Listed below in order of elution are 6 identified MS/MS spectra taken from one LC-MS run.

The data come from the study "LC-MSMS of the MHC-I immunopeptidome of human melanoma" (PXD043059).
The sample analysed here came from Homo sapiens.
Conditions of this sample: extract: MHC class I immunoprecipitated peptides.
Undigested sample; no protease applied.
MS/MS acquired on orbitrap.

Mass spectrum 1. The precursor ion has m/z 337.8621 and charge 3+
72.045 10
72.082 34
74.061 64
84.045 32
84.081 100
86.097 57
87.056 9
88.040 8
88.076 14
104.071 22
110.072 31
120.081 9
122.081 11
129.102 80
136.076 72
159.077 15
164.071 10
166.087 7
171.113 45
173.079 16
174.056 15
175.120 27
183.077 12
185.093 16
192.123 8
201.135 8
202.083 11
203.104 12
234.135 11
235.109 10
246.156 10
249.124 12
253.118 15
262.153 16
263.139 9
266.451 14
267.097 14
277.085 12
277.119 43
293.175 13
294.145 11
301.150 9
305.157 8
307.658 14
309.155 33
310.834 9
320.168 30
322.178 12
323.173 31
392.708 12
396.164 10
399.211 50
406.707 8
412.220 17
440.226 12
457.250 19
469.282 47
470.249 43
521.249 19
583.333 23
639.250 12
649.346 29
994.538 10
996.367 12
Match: KVSNIAHSR (prob. 99%)
Elemental formula: C42H74N16O13 | Precursor error: +2.3 ppm
Identified fragments:
- y1+ +R, 175.12
- y2+ +S, 262.15
- y3+ +H, 399.21
- y4+ +A, 470.25
- y5+ +I, 583.33
- y7++ +SN, 392.71
- b4-NH3+, 412.22
- internal VSN, 301.15
- V immonium, 72.08
- K-NH3 immonium, 84.08
- L/I immonium, 86.10
- N immonium, 87.06
- H immonium, 110.07

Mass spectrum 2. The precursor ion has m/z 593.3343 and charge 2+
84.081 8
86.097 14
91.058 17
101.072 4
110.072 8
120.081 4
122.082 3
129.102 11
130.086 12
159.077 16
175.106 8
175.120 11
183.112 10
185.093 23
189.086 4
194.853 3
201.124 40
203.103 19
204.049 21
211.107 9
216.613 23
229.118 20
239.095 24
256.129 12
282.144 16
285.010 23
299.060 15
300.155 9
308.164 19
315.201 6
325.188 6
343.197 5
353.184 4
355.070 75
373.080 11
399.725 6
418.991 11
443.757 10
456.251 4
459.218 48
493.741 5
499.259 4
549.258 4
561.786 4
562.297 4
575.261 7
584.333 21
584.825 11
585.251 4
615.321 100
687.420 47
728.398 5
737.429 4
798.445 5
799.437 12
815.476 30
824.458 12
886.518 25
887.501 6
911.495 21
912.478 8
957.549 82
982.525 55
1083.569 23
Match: EVAAQGEVVRK (prob. 90%)
Elemental formula: C50H88N16O17 | Precursor error: +2.3 ppm
Identified fragments:
- y6+, 687.42
- y7+ +Q, 815.48
- y8+ +A, 886.52
- y8++, 443.76
- y9+ +A, 957.55
- b2+ +EV, 229.12
- b3+ +A, 300.16
- b5+ +AQ, 499.26
- y1-H2O+, 129.10
- y1-NH3+, 130.09
- y7-NH3+, 798.45
- y7-NH3++, 399.73
- b2-H2O+, 211.11
- b3-H2O+, 282.14
- b4-H2O+, 353.18
- a2+, 201.12
- precursor-H2O++, 584.33
- precursor-NH3++, 584.83
- K-NH3 immonium, 84.08
- Q immonium, 101.07

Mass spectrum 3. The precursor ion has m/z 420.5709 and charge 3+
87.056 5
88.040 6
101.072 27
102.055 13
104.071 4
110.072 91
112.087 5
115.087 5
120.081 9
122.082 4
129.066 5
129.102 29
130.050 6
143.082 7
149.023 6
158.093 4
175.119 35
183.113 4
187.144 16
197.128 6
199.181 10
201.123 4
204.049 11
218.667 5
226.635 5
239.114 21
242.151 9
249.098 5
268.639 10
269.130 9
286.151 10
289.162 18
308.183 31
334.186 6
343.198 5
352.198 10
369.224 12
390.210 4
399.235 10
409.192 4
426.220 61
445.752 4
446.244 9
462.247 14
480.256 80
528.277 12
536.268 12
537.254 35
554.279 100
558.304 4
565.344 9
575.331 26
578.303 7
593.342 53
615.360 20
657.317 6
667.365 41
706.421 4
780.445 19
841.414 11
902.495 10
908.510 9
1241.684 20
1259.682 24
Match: HTIQLIQHNR (prob. 99%)
Elemental formula: C54H90N20O15 | Precursor error: +1.1 ppm
Identified fragments:
- y1+ +R, 175.12
- y2+ +N, 289.16
- y3+ +H, 426.22
- y4+ +Q, 554.28
- y5+ +I, 667.37
- y5++, 334.19
- y6+ +L, 780.45
- y7+ +Q, 908.51
- b2+ +HT, 239.11
- b3+ +I, 352.20
- b4+ +Q, 480.26
- b5+ +L, 593.34
- b6+ +I, 706.42
- y1-NH3+, 158.09
- y3-NH3+, 409.19
- y4-H2O+, 536.27
- y4-NH3+, 537.25
- y4-NH3++, 269.13
- y7-NH3++, 446.24
- b4-H2O+, 462.25
- b5-H2O+, 575.33
- a5+, 565.34
- internal IQ, 242.15
- internal TIQ, 343.20
- N immonium, 87.06
- Q immonium, 101.07
- H immonium, 110.07
- R-NH3 immonium, 112.09

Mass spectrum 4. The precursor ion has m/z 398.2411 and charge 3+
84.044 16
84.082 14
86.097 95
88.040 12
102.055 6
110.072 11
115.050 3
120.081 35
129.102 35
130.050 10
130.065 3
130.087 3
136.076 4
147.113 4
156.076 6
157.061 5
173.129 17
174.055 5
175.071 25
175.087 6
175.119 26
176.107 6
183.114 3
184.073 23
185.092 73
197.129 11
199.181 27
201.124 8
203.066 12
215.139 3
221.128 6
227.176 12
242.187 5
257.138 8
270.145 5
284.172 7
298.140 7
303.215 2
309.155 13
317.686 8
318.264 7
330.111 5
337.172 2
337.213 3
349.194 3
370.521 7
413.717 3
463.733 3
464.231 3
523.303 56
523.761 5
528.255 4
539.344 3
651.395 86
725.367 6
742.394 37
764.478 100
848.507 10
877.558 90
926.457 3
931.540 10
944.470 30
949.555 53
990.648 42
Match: DSIILKGYKR (prob. 99%)
Elemental formula: C54H93N15O15 | Precursor error: +3.3 ppm
Identified fragments:
- y1+ +R, 175.12
- y2+ +K, 303.22
- y4+ +GY, 523.30
- y5+ +K, 651.40
- y6+ +L, 764.48
- y7+ +I, 877.56
- y8+ +I, 990.65
- y9++ +S, 539.34
- b2+ +DS, 203.07
- y5-NH3++, 317.69
- b3-H2O+, 298.14
- a1+, 88.04
- a2+, 175.07
- internal SI-CO, 173.13
- internal SI-H2O, 183.11
- internal II-CO, 199.18
- internal SI, 201.12
- internal II, 227.18
- internal LK, 242.19
- K-NH3 immonium, 84.08
- L/I immonium, 86.10
- Y immonium, 136.08

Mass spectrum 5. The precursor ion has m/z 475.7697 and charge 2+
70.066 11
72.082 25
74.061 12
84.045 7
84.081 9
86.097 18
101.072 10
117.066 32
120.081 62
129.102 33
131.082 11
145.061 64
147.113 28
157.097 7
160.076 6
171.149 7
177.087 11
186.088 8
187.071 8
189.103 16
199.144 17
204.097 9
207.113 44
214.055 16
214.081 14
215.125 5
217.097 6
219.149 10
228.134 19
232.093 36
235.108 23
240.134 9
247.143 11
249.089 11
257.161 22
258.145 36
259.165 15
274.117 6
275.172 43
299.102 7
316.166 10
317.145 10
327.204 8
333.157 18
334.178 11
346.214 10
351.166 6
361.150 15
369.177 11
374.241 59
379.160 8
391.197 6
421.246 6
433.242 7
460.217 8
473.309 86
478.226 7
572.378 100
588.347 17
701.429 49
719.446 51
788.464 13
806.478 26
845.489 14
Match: SGSFVVVQK (prob. 99%)
Elemental formula: C43H71N11O13 | Precursor error: +1.6 ppm
Identified fragments:
- y1+ +K, 147.11
- y2+ +Q, 275.17
- y3+ +V, 374.24
- y4+ +V, 473.31
- y5+ +V, 572.38
- y6+ +F, 719.45
- y7+ +S, 806.48
- b2+ +SG, 145.06
- b3+ +S, 232.09
- b4+ +F, 379.16
- b5+ +V, 478.23
- y1-H2O+, 129.10
- y2-H2O+, 257.16
- y2-NH3+, 258.15
- y7-H2O+, 788.46
- y8-H2O+, 845.49
- b3-H2O+, 214.08
- b4-H2O+, 361.15
- b5-H2O+, 460.22
- a2+, 117.07
- a3+, 204.10
- a4+, 351.17
- internal VV-CO, 171.15
- internal VV, 199.14
- internal SF-CO, 207.11
- internal SF-H2O, 217.10
- internal FV-CO, 219.15
- internal VQ, 228.13
- internal SF, 235.11
- internal FV, 247.14
- internal SFV-H2O, 316.17
- internal VVQ, 327.20
- internal SFV, 334.18
- internal FVV, 346.21
- internal GSFV, 391.20
- internal SFVV, 433.24
- V immonium, 72.08
- Q-NH3 immonium, 84.05
- K-NH3 immonium, 84.08
- Q immonium, 101.07
- F immonium, 120.08

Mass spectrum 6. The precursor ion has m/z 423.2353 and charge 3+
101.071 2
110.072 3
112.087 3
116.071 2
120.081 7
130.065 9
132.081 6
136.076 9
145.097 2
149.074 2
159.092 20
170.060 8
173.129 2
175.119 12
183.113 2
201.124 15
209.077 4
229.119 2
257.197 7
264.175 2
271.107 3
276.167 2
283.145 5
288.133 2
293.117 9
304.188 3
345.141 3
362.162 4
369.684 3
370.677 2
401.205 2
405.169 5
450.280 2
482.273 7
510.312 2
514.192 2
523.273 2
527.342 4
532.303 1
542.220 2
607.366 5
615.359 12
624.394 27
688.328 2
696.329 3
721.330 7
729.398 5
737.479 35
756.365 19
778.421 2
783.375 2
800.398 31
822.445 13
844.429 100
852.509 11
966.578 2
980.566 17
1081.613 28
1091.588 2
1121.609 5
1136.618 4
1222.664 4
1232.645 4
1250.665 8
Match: WTQDLPPVRR (prob. 99%)
Elemental formula: C57H90N18O15 | Precursor error: +0.6 ppm
Identified fragments:
- y1+ +R, 175.12
- y4+ +PVR, 527.34
- y4++, 264.18
- y5+ +P, 624.39
- y6+ +L, 737.48
- y7+ +D, 852.51
- y8+ +Q, 980.57
- y9+ +T, 1081.61
- b2+ +WT, 288.13
- y4-NH3+, 510.31
- y5-NH3+, 607.37
- y5-NH3++, 304.19
- y8-NH3++, 482.27
- y9-H2O++, 532.30
- b4-NH3+, 514.19
- internal TQD, 345.14
- internal PPVR, 450.28
- Q immonium, 101.07
- R-NH3 immonium, 112.09
- W immonium, 159.09